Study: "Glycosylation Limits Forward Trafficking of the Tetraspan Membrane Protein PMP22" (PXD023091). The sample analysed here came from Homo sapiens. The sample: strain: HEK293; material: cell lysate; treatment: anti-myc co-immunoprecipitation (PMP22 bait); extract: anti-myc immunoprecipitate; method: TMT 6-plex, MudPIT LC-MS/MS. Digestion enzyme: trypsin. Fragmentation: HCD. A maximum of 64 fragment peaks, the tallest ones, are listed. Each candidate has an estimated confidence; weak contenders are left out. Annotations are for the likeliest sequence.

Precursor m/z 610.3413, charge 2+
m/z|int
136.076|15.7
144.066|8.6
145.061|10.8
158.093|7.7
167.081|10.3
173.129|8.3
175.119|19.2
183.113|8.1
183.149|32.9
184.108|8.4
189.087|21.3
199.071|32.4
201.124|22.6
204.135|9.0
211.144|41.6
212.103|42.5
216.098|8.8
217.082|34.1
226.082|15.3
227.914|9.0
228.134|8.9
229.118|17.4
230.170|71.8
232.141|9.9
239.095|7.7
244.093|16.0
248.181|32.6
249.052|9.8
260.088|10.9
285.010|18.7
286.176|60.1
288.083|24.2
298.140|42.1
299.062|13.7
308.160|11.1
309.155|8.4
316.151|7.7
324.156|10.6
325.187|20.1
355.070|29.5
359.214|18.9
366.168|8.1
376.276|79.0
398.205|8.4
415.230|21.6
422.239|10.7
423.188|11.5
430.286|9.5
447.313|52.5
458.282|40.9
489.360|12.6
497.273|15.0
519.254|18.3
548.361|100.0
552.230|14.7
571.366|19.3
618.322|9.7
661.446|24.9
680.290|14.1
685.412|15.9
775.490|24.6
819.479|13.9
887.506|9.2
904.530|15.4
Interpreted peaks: 189.087 a2, 199.071 b2-H2O, 217.082 b2, 230.170 whole tag, 286.176 int LTA, 298.140 b3-H2O, 316.151 b3, 376.276 y1, 430.286 y2-NH3, 447.313 y2, 548.361 y3, 661.446 y4, 775.490 y5, 887.506 y6-NH3, 904.530 y6
Peptide: DTVENLTAK[TMT6plex], confident, 99%
PTMs: a TMT 6/10/11-plex tag on K9 | Mass error: +1.8 ppm | Backbone bonds with an ion: 7 of 8 | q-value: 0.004 | Protein match: Sperm-associated antigen 5 (SPAG5, Q96R06) | Protein positions: 843-851 | Taxon: Homo sapiens